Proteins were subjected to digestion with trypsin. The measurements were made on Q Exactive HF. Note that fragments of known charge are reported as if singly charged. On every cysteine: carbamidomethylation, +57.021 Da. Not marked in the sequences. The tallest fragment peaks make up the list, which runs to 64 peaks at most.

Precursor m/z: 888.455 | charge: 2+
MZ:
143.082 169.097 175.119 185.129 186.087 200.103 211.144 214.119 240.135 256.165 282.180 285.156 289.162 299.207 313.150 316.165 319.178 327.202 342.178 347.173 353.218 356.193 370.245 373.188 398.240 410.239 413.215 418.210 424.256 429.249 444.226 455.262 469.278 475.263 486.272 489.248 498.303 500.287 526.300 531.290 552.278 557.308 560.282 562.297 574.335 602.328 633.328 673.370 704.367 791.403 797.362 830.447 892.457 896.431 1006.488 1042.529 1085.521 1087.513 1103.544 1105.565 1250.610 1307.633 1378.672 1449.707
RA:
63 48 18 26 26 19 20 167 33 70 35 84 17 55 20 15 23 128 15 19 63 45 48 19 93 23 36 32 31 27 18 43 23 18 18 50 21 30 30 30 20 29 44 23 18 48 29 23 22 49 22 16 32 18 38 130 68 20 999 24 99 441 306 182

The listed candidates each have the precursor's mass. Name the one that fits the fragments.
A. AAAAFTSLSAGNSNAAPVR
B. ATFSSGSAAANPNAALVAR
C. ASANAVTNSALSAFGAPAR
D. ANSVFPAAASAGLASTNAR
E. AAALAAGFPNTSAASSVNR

Pick E, AAALAAGFPNTSAASSVNR. b and y ion matches: 4 for A, 1 for B, 1 for C, 2 for D and 22 for E.

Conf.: 99%
Labelled peaks: b2+ at 143.082, y1+ at 175.119, internal AL at 185.129, internal AAG at 200.103, b3+ at 214.119, internal AAL at 256.165, y2+ at 289.162, a4+ at 299.207, internal PNT at 313.150, b4+ at 327.202, internal AAGF at 347.173, a5+ at 370.245, internal AGFP at 373.188, b5+ at 398.240, b6+ at 469.278, y4+ at 475.263, a7+ at 498.303, b7+ at 526.300, y11++ at 552.278, y5+ at 562.297, y6+ at 633.328, b8+ at 673.370, y7+ at 704.367, y8+ at 791.403, y9+ at 892.457, y10+ at 1006.488, y11-H2O+ at 1085.521, y11+ at 1103.544, y12+ at 1250.610, y13+ at 1307.633, y14+ at 1378.672, y15+ at 1449.707